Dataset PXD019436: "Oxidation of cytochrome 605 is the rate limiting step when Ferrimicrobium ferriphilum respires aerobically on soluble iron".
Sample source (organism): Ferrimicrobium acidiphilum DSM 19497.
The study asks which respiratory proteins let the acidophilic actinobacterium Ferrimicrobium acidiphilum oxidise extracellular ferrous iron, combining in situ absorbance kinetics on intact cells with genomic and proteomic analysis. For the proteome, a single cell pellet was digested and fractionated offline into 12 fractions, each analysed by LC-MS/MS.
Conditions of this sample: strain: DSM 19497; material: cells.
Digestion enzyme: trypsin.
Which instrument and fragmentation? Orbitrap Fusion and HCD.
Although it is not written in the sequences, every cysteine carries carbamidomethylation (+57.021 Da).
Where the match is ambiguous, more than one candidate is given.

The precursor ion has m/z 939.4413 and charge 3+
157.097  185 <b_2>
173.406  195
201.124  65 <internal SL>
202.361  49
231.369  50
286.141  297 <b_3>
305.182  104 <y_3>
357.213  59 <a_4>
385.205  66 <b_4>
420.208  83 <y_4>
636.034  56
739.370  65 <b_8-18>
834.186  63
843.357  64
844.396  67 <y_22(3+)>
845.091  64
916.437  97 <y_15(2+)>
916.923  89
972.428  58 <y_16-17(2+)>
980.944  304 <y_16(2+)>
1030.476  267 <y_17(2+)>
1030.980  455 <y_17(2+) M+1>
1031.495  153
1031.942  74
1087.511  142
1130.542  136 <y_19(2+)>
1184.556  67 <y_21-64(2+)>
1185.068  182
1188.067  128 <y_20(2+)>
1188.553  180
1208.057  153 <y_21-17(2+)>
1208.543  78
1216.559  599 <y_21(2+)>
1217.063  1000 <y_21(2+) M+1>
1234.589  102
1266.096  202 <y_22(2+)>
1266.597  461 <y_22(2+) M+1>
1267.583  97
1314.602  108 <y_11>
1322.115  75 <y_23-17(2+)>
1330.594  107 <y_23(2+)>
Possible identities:
- GVEVGDSLVEEQM[Oxidation]IDQCQHLLDTGK | 90%
Molecular formula: C116H190N32O45S2
Calculated mass: 2815.3004 Da
Intensity explained: 76%
Cleavages seen: 11 of 24
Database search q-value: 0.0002
Source protein: Phosphoglycerate kinase (pgk, A0A0D8FUS2)
Residues: 214-238
Observed mass: 2815.302 Da
Order not fixed by the main ion series: G1-V2, S7-L8, E11-I14, D15-L21, T23-K25